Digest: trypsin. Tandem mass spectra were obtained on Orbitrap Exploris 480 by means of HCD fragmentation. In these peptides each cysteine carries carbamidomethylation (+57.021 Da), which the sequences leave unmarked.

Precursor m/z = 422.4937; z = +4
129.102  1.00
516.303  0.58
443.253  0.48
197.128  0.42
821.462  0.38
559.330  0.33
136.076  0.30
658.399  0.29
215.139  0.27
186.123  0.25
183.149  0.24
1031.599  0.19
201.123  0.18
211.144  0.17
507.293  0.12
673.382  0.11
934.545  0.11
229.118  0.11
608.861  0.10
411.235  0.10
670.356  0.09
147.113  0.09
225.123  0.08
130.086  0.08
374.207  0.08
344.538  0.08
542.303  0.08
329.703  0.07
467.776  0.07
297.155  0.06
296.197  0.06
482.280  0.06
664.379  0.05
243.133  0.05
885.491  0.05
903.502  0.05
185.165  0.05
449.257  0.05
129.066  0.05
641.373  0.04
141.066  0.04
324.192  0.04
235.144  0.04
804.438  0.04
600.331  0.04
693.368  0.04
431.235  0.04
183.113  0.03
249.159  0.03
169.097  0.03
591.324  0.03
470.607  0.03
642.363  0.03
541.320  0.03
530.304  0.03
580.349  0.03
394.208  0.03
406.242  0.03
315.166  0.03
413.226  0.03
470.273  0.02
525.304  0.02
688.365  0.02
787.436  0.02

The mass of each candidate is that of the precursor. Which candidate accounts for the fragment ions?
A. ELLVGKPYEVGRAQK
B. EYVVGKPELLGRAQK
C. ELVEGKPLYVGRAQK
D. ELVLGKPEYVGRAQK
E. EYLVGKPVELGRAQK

Candidate C.

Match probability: 99%
Fragment ions:
  129.102 y1-H2O
  516.303 y9(2+)
  821.462 y7
  559.330 y5
  136.076 Y immonium
  658.399 y6
  215.139 a2
  186.123 int(GK)
  183.149 int(PL-CO)
  1031.599 y9
  201.123 int(VE-CO)
  211.144 int(PL)
  673.382 y12(2+)
  934.545 y8
  229.118 int(VE)
  608.861 y11(2+)
  411.235 y7(2+)
  147.113 y1
  225.123 b2-H2O
  130.086 y1-NH3
  374.207 int(PLY)
  344.538 y9(3+)
  542.303 y5-NH3
  329.703 y6(2+)
  467.776 y8(2+)
  297.155 int(EGK-H2O)
  482.280 y13(3+)
  664.379 y12-H2O(2+)
  243.133 b2
  449.257 y12(3+)
  641.373 y6-NH3
  324.192 b3-H2O
  804.438 y7-NH3
  580.349 y10(2+)
  406.242 y11(3+)
  315.166 int(EGK)
  413.226 int(GRAQ)